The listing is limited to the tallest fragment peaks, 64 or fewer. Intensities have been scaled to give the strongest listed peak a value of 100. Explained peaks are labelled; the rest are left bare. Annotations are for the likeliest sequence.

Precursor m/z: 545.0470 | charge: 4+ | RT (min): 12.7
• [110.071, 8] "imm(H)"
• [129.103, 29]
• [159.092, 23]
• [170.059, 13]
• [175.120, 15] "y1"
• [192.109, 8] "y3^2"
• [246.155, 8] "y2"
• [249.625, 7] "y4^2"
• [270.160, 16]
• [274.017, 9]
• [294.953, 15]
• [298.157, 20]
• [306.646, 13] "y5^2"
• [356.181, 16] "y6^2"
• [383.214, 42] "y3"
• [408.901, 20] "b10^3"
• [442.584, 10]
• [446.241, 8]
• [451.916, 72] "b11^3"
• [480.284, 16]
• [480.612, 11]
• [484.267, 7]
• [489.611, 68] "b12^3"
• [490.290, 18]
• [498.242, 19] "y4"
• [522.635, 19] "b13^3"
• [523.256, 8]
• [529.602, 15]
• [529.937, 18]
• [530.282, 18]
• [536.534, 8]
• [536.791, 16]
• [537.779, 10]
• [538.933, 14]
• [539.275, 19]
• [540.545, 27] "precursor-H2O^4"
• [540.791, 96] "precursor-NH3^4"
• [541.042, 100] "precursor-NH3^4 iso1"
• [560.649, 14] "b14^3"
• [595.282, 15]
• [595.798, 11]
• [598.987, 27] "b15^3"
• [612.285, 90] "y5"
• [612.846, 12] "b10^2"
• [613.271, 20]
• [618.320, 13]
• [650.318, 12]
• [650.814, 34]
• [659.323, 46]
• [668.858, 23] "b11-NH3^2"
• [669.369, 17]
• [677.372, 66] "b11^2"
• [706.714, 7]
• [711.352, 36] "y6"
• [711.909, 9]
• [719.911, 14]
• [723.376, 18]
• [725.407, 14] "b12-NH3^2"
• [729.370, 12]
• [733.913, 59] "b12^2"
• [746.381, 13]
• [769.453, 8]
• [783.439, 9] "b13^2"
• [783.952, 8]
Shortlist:
#1 RRNVKRTSPEELVNDHAR (highly likely, 90%)
PTMs: none | Elemental formula: C89H153N35O29 | Mass error: +0.7 ppm | Share of listed intensity explained: 61% | Backbone bonds with an ion: 8 of 17 | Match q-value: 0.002 | Protein: Sperm protein associated with the nucleus on the X chromosome C (SPANXC, Q9NY87) | Protein's organism: Homo sapiens | Precursor neutral mass: 2176.159 Da | Termini: one end was not made by the enzyme | Stretches of unproven order: R1-E10

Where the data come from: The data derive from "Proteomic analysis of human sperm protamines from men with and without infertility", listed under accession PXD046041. The biological source of the sample is Homo sapiens. Sample details: material: sperm; extract: acid-extracted protamines, gel bands of protamine 1 and 2. Digestion was done with chymotrypsin. Instrument used: Orbitrap Fusion Lumos.